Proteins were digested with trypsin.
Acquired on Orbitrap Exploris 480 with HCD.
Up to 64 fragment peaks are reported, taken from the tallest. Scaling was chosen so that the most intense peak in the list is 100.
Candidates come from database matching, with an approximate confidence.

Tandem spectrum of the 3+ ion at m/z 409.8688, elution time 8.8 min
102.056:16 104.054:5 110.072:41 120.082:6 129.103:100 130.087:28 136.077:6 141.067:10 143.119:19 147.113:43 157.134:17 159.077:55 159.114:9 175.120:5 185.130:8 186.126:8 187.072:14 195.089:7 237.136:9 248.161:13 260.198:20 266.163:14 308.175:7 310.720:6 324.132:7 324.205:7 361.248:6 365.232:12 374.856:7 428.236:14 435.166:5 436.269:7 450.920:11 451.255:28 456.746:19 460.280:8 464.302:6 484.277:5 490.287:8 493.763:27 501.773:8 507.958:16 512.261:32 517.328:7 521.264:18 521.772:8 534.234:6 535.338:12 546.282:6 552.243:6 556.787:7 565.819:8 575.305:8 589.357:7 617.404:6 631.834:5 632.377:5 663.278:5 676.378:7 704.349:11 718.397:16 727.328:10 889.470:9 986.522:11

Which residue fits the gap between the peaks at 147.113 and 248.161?
The gap amounts to 101.048; the matching residue is threonine (T) at residue mass 101.048.

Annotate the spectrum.
y1 at 147.113, y2 at 248.161, y3 at 361.248, y4 at 490.287, y5 at 589.357, y6 at 718.397, y7(2+) at 428.236, y8(2+) at 456.746, y9(2+) at 521.264, y10(2+) at 556.787, b2 at 187.072, y1-H2O at 129.103, y1-NH3 at 130.087, y4-NH3(2+) at 237.136, y9-H2O(2+) at 512.261, a2 at 159.077, int(EGH) at 324.132, imm. E at 102.056, imm. H at 110.072

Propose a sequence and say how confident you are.
DAEGHEVELTK 99%
Likely co-fragmented peptide: LAVHKVPGKEDAELK, charge 4, m/z 409.24; its peaks: b2 at 185.130, y2 at 260.198, y4 at 460.280, y5 at 575.305, y6 at 704.349, y8 at 889.470, y9 at 986.522